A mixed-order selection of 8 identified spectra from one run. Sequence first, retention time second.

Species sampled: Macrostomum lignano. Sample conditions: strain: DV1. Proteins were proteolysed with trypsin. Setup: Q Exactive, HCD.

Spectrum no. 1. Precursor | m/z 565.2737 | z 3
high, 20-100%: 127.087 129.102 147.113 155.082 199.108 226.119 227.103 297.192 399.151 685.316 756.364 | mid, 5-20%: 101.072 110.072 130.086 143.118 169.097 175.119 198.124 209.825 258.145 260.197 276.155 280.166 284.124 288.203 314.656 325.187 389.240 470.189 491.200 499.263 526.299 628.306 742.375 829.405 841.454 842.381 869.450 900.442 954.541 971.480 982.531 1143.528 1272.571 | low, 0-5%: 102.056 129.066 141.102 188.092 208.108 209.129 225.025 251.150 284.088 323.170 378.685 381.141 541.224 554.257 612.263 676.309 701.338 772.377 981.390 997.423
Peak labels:
- y1, 147.113
- y2, 276.155
- y3, 389.240
- y4, 526.299
- y6, 742.375
- y7, 829.405
- y8, 900.442
- y9, 971.480
- y11, 1143.528
- y12, 1272.571
- y13(2+), 685.316
- b2, 155.082
- b3, 226.119
- b4, 325.187
- y1-H2O, 129.102
- y1-NH3, 130.086
- y2-H2O, 258.145
- y13-H2O(2+), 676.309
- b3-H2O, 208.108
- a2, 127.087
- a3, 198.124
- a4, 297.192
- int PA-CO, 141.102
- int PA, 169.097
- int PE-CO, 199.108
- int PE, 227.103
- int HL, 251.150
- int PEG, 284.124
- int PEGD, 399.151
- int PEGDA, 470.189
- int PEGDAA, 541.224
- immonium E, 102.056
- immonium H, 110.072
Putative IDs:
1. GPAVPEGDAASSEHLEK, 99%
Elution time: 25.2 minutes

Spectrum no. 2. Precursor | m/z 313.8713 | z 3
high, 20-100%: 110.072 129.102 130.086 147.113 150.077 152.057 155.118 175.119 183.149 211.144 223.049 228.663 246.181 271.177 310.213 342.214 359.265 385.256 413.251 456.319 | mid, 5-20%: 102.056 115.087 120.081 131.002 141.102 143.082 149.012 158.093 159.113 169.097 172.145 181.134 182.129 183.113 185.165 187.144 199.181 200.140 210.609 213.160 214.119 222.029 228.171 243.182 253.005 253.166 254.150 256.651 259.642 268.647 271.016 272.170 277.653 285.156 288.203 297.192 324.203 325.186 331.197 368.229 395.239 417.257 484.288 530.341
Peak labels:
- y1, 147.113
- y2, 246.181
- y3, 359.265
- y4, 456.319
- y4(2+), 228.663
- b2, 200.140
- b3, 271.177
- b4, 342.214
- b5, 413.251
- b6, 484.288
- y1-H2O, 129.102
- y1-NH3, 130.086
- y2-H2O, 228.171
- b2-H2O, 182.129
- b2-NH3, 183.113
- b3-H2O, 253.166
- b3-NH3, 254.150
- b4-H2O, 324.203
- b4-NH3, 325.186
- b5-H2O, 395.239
- a2, 172.145
- a3, 243.182
- a5, 385.256
- int AA-CO, 115.087
- int AP-CO, 141.102
- int AA, 143.082
- int AP, 169.097
- int PI-CO, 183.149
- int IV-CO, 185.165
- int PI, 211.144
- int IV, 213.160
- int AAA, 214.119
- int AAAA, 285.156
- int PIV, 310.213
Putative IDs:
1. KAAAAAPIVK, 99%
Elution time: 18.3 minutes

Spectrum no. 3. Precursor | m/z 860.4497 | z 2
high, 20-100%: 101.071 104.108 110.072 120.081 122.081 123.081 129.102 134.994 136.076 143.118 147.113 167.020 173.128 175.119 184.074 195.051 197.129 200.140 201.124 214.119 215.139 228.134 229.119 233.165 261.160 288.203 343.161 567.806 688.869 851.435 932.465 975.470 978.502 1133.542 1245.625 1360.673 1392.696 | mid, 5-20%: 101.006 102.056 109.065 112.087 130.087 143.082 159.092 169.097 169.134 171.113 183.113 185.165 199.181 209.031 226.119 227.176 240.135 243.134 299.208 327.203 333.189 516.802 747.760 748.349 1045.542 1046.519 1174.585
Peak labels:
- y1, 175.119
- y2, 288.203
- y6, 748.349
- y8, 975.470
- y9, 1046.519
- y10, 1133.542
- y13, 1360.673
- b2, 261.160
- a2, 233.165
- parent-H2O(2+), 851.435
- int VGG, 214.119
- int GGL, 228.134
- int VGGL, 327.203
- immonium E, 102.056
- immonium R-NH3, 112.087
- immonium F, 120.081
Putative IDs:
1. LFVGGLSANISDEELR, 99%
Elution time: 60.0 minutes

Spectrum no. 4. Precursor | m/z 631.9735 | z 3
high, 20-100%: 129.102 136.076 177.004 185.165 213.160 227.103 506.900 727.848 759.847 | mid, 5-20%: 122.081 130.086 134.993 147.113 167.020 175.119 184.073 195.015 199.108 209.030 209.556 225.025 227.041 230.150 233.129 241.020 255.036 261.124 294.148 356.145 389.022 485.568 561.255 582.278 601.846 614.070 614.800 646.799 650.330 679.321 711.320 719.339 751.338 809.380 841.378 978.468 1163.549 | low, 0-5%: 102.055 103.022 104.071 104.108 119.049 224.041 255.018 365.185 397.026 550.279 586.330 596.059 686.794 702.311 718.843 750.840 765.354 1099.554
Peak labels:
- y1, 147.113
- y2, 294.148
- y3, 365.185
- y5, 650.330
- y6, 765.354
- y8, 978.468
- y10, 1163.549
- y10(2+), 582.278
- y11(2+), 646.799
- y12(2+), 711.320
- y13(2+), 759.847
- y13(3+), 506.900
- y14(2+), 841.378
- y14(3+), 561.255
- b2, 213.160
- y1-H2O, 129.102
- y1-NH3, 130.086
- y2-CH4SO, 230.150
- y5-CH4SO, 586.330
- y10-CH4SO, 1099.554
- y10-CH4SO(2+), 550.279
- y11-CH4SO(2+), 614.800
- y12-CH4SO(2+), 679.321
- y12-H2O(2+), 702.311
- y13-CH4SO(2+), 727.848
- y13-H2O(2+), 750.840
- y13-NH3(2+), 751.338
- y14-CH4SO(2+), 809.380
- a2, 185.165
- int PE-CO, 199.108
- int PE, 227.103
- int YP-CO, 233.129
- int YP, 261.124
- int PEE, 356.145
- immonium E, 102.055
- immonium Y, 136.076
Putative IDs:
1. LVYPEEGQNVDREAM(+15.99)K, 99%
Elution time: 28.0 minutes

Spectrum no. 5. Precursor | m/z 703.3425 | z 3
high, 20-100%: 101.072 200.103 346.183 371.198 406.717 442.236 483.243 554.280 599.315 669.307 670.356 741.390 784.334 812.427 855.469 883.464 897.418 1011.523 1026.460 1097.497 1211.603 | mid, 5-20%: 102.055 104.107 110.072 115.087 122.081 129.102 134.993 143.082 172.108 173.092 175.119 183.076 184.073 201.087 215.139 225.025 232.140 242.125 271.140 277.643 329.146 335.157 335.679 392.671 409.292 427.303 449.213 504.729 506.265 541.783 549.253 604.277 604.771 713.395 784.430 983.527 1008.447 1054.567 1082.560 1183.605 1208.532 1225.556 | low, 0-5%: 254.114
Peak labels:
- y1, 175.119
- y2, 232.140
- y3, 346.183
- y4, 483.243
- y4(2+), 242.125
- y5, 554.280
- y5(2+), 277.643
- y6, 669.307
- y6(2+), 335.157
- y7, 784.334
- y7(2+), 392.671
- y8, 897.418
- y8(2+), 449.213
- y9, 1026.460
- y10, 1097.497
- y10(2+), 549.253
- y11, 1225.556
- b5, 599.315
- b6, 670.356
- b6(2+), 335.679
- b7, 741.390
- b7(2+), 371.198
- b8, 812.427
- b8(2+), 406.717
- b9, 883.464
- b9(2+), 442.236
- b10, 1011.523
- b10(2+), 506.265
- b11, 1082.560
- b11(2+), 541.783
- b12, 1211.603
- y9-H2O, 1008.447
- y9-H2O(2+), 504.729
- y11-NH3, 1208.532
- y11-H2O(2+), 604.277
- y11-NH3(2+), 604.771
- a7, 713.395
- a8, 784.430
- a9, 855.469
- a10, 983.527
- a11, 1054.567
- a12, 1183.605
- int AA-CO, 115.087
- int AA, 143.082
- int AQ-CO, 172.108
- int EA-CO, 173.092
- int EA-H2O, 183.076
- int AQ, 200.103
- int EA, 201.087
- int AAQ, 271.140
- int QAE, 329.146
- immonium Q, 101.072
- immonium E, 102.055
- immonium H, 110.072
Putative IDs:
1. RLEAEAAAAQAEIDDAHNGR, 99%
Elution time: 32.9 minutes

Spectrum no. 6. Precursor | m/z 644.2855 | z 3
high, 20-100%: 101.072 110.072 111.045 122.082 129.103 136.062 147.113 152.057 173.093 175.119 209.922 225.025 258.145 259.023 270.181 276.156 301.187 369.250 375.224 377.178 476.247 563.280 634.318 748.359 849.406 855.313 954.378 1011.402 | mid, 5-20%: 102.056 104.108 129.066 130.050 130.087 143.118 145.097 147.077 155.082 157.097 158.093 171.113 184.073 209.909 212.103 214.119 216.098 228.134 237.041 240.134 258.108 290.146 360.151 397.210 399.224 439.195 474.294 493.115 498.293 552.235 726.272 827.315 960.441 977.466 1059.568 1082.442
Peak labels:
- y1, 175.119
- y2, 290.146
- y3, 377.178
- y4, 476.247
- y5, 563.280
- y6, 634.318
- y7, 748.359
- y8, 849.406
- y10, 977.466
- b2, 173.093
- b4, 439.195
- b7, 726.272
- b8, 855.313
- b9, 954.378
- b10, 1011.402
- b11, 1082.442
- y1-NH3, 158.093
- y3-NH3, 360.151
- y10-NH3, 960.441
- b2-H2O, 155.082
- a2, 145.097
- a8, 827.315
- int GA-CO, 101.072
- int GA, 129.066
- int VG-CO, 129.103
- int VG, 157.097
- int TN, 216.098
- int VGA, 228.134
- int ASV-H2O, 240.134
- int ASV, 258.145
- immonium E, 102.056
- immonium H, 110.072
Putative IDs:
1. TAEHDDGEVGATNASVSDR, 99%
Elution time: 20.9 minutes

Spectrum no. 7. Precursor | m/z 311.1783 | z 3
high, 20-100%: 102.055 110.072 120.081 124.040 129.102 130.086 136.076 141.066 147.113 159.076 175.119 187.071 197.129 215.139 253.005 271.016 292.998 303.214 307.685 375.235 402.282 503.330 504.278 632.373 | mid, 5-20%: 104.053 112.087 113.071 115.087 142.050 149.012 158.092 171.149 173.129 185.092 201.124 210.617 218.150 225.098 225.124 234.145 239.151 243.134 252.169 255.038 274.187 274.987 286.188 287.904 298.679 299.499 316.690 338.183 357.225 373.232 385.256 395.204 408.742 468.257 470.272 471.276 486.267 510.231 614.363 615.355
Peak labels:
- y1, 147.113
- y2, 303.214
- y3, 402.282
- y4, 503.330
- y4(2+), 252.169
- y5, 632.373
- y5(2+), 316.690
- y6(2+), 373.232
- b2, 187.071
- y1-H2O, 129.102
- y1-NH3, 130.086
- y2-NH3, 286.188
- y3-NH3, 385.256
- y5-H2O, 614.363
- y5-H2O(2+), 307.685
- a2, 159.076
- int TVR, 357.225
- int ETVR, 486.267
- immonium E, 102.055
- immonium R-NH3, 112.087
Putative IDs:
1. GELETVRK, 99%
Elution time: 17.8 minutes

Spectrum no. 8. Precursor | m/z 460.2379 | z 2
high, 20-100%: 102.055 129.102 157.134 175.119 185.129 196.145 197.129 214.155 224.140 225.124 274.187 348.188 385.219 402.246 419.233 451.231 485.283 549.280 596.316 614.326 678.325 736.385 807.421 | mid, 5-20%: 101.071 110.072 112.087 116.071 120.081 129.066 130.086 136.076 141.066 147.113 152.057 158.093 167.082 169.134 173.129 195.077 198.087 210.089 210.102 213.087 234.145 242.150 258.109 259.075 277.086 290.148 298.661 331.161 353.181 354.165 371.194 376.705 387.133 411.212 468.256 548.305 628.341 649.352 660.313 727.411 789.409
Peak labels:
- y1, 175.119
- y2, 274.187
- y3, 402.246
- y4, 549.280
- y5, 678.325
- b2, 242.150
- b3, 371.194
- y1-NH3, 158.093
- y3-NH3, 385.219
- y4-CH4SO, 485.283
- y5-CH4SO, 614.326
- y5-H2O, 660.313
- y6-CH4SO, 727.411
- b2-H2O, 224.140
- b2-NH3, 225.124
- b3-H2O, 353.181
- b3-NH3, 354.165
- a1, 101.071
- a2, 214.155
- parent-H2O(2+), 451.231
- immonium E, 102.055
- immonium R-NH3, 112.087
Putative IDs:
1. QLEM(+15.99)QVR, 99%
Elution time: 18.9 minutes